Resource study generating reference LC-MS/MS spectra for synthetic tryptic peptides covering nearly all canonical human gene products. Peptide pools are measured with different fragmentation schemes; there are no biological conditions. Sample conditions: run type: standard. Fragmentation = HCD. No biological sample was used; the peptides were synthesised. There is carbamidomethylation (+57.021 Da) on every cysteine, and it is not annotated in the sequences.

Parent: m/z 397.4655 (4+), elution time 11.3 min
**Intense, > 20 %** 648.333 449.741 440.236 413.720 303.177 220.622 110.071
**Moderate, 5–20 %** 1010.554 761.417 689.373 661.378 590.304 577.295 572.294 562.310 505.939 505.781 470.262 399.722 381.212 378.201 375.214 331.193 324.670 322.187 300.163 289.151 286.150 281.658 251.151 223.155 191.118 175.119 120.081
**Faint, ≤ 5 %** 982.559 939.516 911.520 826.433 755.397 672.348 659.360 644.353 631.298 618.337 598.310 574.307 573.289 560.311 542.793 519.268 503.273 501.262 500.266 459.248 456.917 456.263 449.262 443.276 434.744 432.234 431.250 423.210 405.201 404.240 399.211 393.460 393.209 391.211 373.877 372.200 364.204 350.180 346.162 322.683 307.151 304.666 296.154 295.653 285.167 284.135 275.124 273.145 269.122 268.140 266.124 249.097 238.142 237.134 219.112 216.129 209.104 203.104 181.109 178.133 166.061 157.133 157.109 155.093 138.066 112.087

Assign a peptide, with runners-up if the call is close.
AFRQSVHLAHHQR (confidence 0.99)

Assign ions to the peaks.
y1 (175.119) | y2 (303.177) | y3 (440.236) | y3^2+ (220.622) | y4 (577.295) | y4^2+ (289.151) | y5 (648.333) | y5^2+ (324.670) | y6 (761.417) | y6^2+ (381.212) | y7^2+ (449.741) | y7^3+ (300.163) | y9^2+ (542.793) | y11^3+ (456.917) | y12^3+ (505.939) | b2 (219.112) | b3 (375.214) | b4 (503.273) | b5 (590.304) | b5^2+ (295.653) | b6 (689.373) | b7 (826.433) | b7^2+ (413.720) | b8 (939.516) | b8^2+ (470.262) | b9 (1010.554) | b9^2+ (505.781) | b10^2+ (574.307) | y1-H2O (157.109) | y2-H2O (285.167) | y2-NH3 (286.150) | y3-NH3 (423.210) | y10-NH3^2+ (598.310) | b5-H2O (572.294) | b6-NH3 (672.348) | a2 (191.118) | a5 (562.310) | a6 (661.378) | a8 (911.520) | a9 (982.559) | p-NH3^4+ (393.209) | internal AH-CO (181.109) | internal AH (209.104) | internal HL-CO (223.155) | internal VH (237.134) | internal HL (251.151) | internal HQ (266.124) | internal HH (275.124) | internal HLA (322.187) | internal AHH (346.162) | internal RQS (372.200) | internal FRQ (432.234) | internal HLAH (459.248) | internal FRQS (519.268) | imm. H (110.071) | imm. R-NH3 (112.087) | imm. F (120.081) | p-NH3^4+ isotope (393.460)

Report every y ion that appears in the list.
y1, y2, y3, y4, y5, y6, y7, y9, y11 and y12.